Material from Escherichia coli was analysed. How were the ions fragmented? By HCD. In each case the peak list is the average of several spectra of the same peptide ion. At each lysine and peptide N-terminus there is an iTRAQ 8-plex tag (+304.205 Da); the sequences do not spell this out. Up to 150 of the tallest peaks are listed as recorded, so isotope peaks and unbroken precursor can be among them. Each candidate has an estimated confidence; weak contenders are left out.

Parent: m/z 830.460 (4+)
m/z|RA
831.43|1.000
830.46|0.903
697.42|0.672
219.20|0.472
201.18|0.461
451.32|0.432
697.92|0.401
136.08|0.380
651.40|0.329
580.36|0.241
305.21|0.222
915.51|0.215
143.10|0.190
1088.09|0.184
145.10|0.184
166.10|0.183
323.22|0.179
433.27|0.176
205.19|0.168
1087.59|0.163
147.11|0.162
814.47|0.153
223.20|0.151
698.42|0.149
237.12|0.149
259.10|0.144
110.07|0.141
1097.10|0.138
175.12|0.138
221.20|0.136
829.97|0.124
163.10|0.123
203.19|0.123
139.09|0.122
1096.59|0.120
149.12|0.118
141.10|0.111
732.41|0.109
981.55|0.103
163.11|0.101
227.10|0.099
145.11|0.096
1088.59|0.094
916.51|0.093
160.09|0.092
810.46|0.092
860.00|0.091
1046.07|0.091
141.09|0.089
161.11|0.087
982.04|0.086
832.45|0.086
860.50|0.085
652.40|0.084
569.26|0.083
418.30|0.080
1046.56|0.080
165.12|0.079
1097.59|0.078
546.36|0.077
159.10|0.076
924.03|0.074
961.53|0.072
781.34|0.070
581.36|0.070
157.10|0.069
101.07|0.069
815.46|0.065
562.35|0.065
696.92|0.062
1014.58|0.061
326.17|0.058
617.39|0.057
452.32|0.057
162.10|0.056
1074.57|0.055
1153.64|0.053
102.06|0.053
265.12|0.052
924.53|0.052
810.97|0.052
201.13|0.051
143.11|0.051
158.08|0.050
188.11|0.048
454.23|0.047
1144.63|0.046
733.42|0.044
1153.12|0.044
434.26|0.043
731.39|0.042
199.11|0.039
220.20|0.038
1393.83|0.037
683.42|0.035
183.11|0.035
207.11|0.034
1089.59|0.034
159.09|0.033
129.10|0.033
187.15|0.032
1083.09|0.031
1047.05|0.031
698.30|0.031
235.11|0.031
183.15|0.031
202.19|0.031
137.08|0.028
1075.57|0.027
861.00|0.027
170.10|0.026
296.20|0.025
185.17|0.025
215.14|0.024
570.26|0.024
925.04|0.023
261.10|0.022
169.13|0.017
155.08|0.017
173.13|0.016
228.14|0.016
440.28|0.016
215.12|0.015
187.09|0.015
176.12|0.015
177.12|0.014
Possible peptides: {"QLADGTAKPEVQDETLVTYAEK": 0.99}
Modified residues: only the fixed ones | Theoretical neutral mass: 3317.8123 Da | Intensity explained: 51% | From protein: Methionyl-tRNA formyltransferase (fmt, P23882) | Location: 186-207 | Species: Escherichia coli
Fragment ions: 451.32: y1; 580.36: y2; 651.40: y3; 814.47: y4; 915.51: y5; 1014.58: y6; 433.27: b1; 546.36: b2; 617.39: b3; 732.41: b4; 961.53: b7; 1393.83: b8; 697.42: b8 2+; 810.46: b10 2+; 860.00: b11 2+; 924.03: b12 2+; 981.55: b13 2+; 1046.07: b14 2+; 1096.59: b15 2+; 1153.12: b16 2+; 562.35: y2-H2O; 1087.59: b15-H2O 2+; 1144.63: b16-NH3 2+; 830.46: parent 4+; 326.17: int PEV; 454.23: int PEVQ; 569.26: int PEVQD; 698.30: int PEVQDE; 101.07: Q immonium; 102.06: E immonium; 136.08: Y immonium; 305.21: tag ion; 137.08: Y immonium isotope; 452.32: y1 isotope; 570.26: int PEVQD isotope; 581.36: y2 isotope; 652.40: y3 isotope; 697.92: b8 2+ isotope; 698.42: b8 2+ 2nd isotope; 733.42: b4 isotope; 810.97: b10 2+ isotope; 815.46: y4 isotope; 860.50: b11 2+ isotope; 861.00: b11 2+ 2nd isotope; 916.51: y5 isotope; 924.53: b12 2+ isotope; 925.04: b12 2+ 2nd isotope; 982.04: b13 2+ isotope; 1046.56: b14 2+ isotope; 1047.05: b14 2+ 2nd isotope; 1088.09: b15-H2O 2+ isotope; 1088.59: b15-H2O 2+ 2nd isotope; 1097.10: b15 2+ isotope; 1097.59: b15 2+ 2nd isotope